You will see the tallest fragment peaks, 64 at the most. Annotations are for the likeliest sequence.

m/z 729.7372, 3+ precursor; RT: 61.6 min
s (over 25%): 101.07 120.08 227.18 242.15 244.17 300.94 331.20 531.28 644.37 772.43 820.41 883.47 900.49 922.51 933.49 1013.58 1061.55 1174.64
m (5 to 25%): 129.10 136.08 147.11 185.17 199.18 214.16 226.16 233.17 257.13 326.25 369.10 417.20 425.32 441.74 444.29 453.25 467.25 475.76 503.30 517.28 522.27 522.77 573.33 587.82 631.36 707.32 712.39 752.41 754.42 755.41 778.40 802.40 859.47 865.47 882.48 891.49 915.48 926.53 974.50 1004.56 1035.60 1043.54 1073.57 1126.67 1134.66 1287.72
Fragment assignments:
147.11  y1+ +K
244.17  y2+ +P
331.20  y3+ +S
444.29  y4+ +L
573.33  y5+ +E
644.37  y6+ +A
772.43  y7+ +Q
900.49  y8+ +Q
1013.58  y9+ +I
1126.67  y10+ +I
707.32  b6+
820.41  b7+ +L
933.49  b8+ +I
467.25  b8++
1061.55  b9+ +Q
531.28  b9++
1174.64  b10+ +I
587.82  b10++
1287.72  b11+ +I
129.10  y1-H2O+
226.16  y2-H2O+
754.42  y7-H2O+
755.41  y7-NH3+
882.48  y8-H2O+
441.74  y8-H2O++
802.40  b7-H2O+
915.48  b8-H2O+
1043.54  b9-H2O+
522.27  b9-H2O++
522.77  b9-NH3++
199.18  int(LI-CO)
214.16  int(IQ-CO)
227.18  int(LI)
242.15  int(IQ)
257.13  int(QQ)
453.25  int(THTL)
101.07  imm. Q
120.08  imm. F
136.08  imm. Y
Top candidate: FGYTHTLIQIIQQAELSPK
Match probability: 90%
Mods: none | Molecular formula: C101H159N25O29 | Calculated mass: 2186.1736 Da | Bonds covered: 13 of 18 | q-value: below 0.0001 | Precursor neutral mass: 2186.190 Da | Residues whose order the peaks leave open: F1-T6

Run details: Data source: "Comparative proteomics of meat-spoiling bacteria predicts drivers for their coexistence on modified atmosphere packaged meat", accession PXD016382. Recorded for this sample: material: bacterial cells; medium: meat simulation medium; time: exponential growth phase. Proteins were proteolysed with trypsin. Fragmentation was carried out by HCD, with Q Exactive HF-X as the instrument.